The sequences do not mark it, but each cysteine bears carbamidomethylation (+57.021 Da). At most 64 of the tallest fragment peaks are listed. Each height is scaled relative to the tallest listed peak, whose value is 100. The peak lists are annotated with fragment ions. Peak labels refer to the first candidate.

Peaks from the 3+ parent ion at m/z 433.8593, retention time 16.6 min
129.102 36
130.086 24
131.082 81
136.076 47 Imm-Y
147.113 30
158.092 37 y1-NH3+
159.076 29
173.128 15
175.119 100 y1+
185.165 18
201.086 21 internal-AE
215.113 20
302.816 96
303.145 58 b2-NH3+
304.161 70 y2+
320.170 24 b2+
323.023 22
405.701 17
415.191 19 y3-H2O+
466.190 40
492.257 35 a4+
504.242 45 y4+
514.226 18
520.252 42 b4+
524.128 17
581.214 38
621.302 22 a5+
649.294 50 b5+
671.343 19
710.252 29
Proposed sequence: YRAEEM[Oxidation]AEER
Confidence: very strong, 99%
Not ruled out: none in contention
Molecular formula: C52H82N16O21S; Theoretical neutral mass: 1298.5561 Da; Matched intensity: 51%; Bonds covered: 6 of 9; From protein: ATP-dependent protease ATPase subunit HslU (hslU, B4F171); Position in protein: 121-130; Observed mass: 1298.556 Da; Stretches of unproven order: Y1-R2, A3-E4, A7-E8

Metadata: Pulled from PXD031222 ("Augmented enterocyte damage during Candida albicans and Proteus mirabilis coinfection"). Species in the dataset: Candida albicans and Proteus mirabilis HI4320. Sample details: strain: HI4320; medium: KBM cell culture medium; treatment: none (unconditioned medium); time: 5 h. Enzymatic digestion was performed using trypsin. The mass spectrometer was Q Exactive HF.